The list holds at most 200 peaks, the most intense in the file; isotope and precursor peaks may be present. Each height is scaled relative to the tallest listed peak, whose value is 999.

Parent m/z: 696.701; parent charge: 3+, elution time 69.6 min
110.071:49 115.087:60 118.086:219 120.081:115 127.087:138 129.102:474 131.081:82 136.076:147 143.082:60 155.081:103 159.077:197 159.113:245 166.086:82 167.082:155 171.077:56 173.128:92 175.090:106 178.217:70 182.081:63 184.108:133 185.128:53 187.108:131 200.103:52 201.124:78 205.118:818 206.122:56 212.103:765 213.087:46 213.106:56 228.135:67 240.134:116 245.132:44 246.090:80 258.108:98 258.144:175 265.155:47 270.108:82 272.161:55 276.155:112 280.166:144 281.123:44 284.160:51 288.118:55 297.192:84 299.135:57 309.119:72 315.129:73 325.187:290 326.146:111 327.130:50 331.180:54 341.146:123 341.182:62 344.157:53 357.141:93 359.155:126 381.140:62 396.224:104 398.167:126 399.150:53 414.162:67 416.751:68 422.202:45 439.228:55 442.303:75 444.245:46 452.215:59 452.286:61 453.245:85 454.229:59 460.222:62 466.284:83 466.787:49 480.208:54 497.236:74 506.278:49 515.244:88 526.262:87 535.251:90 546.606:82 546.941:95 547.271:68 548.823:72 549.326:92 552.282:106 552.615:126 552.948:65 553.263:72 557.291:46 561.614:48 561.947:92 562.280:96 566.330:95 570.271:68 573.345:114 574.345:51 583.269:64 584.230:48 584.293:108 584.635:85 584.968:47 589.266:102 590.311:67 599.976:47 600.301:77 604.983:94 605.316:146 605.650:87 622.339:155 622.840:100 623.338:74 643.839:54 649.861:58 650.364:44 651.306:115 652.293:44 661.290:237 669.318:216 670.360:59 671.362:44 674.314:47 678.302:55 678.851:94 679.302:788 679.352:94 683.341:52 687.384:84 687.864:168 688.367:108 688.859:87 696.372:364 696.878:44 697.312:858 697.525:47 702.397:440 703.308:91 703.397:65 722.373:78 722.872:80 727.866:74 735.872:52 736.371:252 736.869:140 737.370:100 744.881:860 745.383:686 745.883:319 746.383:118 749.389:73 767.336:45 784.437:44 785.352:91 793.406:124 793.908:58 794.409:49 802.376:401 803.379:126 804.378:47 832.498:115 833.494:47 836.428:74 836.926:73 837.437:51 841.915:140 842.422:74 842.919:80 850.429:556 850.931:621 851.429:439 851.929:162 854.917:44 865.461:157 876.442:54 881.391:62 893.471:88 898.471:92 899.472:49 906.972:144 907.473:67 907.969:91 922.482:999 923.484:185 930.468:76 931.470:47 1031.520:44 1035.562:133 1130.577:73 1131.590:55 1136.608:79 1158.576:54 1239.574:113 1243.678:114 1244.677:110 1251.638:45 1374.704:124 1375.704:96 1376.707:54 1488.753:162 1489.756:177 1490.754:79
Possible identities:
1. AMKEENVKTVLMNPNIASV (99%)
Molecular formula: C89H154N24O29S2
Matched intensity: 40%
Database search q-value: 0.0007
Neutral mass: 2087.081 Da
Fragment ions:
118.09: y1
205.12: y2
276.16: y3
331.18: b3
460.22: b4
589.27: b5
703.31: b6
802.38: b7
930.47: b8
1031.52: b9
1243.68: b11
622.34: b11²⁺
1374.70: b12
687.86: b12²⁺
1488.75: b13
744.88: b13²⁺
793.41: b14²⁺
850.43: b15²⁺
906.97: b16²⁺
187.11: y2-H2O
258.14: y3-H2O
785.35: b7-NH3
678.85: b12-H2O²⁺
679.35: b12-NH3²⁺
735.87: b13-H2O²⁺
736.37: b13-NH3²⁺
841.92: b15-NH3²⁺
175.09: a2
272.16: int. IAS
325.19: int. PNI
326.15: int. NPN
396.22: int. PNIA
439.23: int. NPNI
442.30: int. KTVL
206.12: y2+i
622.84: b11²⁺+i
623.34: b11²⁺+2i
688.37: b12²⁺+i
736.87: b13-NH3²⁺+i
737.37: b13-NH3²⁺+2i
745.38: b13²⁺+i
745.88: b13²⁺+2i
746.38: b13²⁺+3i
793.91: b14²⁺+i
794.41: b14²⁺+2i
803.38: b7+i
804.38: b7+2i
842.42: b15-NH3²⁺+i
842.92: b15-NH3²⁺+2i
850.93: b15²⁺+i
851.43: b15²⁺+2i
851.93: b15²⁺+3i
907.47: b16²⁺+i
907.97: b16²⁺+2i
931.47: b8+i
1244.68: b11+i
1375.70: b12+i
1376.71: b12+2i
1489.76: b13+i
1490.75: b13+2i

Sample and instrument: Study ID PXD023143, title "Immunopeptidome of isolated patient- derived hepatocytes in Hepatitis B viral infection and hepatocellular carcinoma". The sample material stems from Homo sapiens. Experimental condition: extract: HLA-I bound peptides (immunoprecipitation). The peptides went into the measurement without being digested by a protease. MS instrument: Orbitrap Fusion Lumos | fragmentation: HCD.